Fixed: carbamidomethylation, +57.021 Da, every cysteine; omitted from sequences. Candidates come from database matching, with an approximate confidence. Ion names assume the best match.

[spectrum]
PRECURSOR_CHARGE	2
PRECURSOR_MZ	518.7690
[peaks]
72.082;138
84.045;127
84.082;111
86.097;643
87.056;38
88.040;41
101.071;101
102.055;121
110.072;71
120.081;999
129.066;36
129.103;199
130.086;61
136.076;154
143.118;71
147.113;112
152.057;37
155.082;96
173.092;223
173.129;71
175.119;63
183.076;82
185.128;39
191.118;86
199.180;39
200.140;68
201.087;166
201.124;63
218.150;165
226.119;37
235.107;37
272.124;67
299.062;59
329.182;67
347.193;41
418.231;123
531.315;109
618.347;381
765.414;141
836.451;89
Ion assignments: 147.113 [y1+], 218.150 [y2+], 347.193 [y3+], 418.231 [y4+], 531.315 [y5+], 618.347 [y6+], 765.414 [y7+], 836.451 [y8+], 201.087 [b2+], 272.124 [b3+], 129.103 [y1-H2O+], 130.086 [y1-NH3+], 200.140 [y2-H2O+], 201.124 [y2-NH3+], 329.182 [y3-H2O+], 183.076 [b2-H2O+], 102.055 [a1+], 173.092 [a2+], 185.128 [int(LA)], 235.107 [int(FS)], 84.045 [imm(E-H2O)], 84.082 [imm(K-NH3)], 86.097 [imm(L/I)], 120.081 [imm(F)]
Rank 1: EAAFSLAEAK
Confidence in the match: 99%
Modified residues: none
Formula: C46H73N11O16
Intensity explained: 79%
Taxon: Mus musculus

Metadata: This sample is of Mus musculus origin. The sample: strain: NOD; material: pancreatic islets. The protease here was trypsin. Which instrument? timsTOF. Where isotope peaks gave a fragment's charge, it was converted to its singly charged m/z.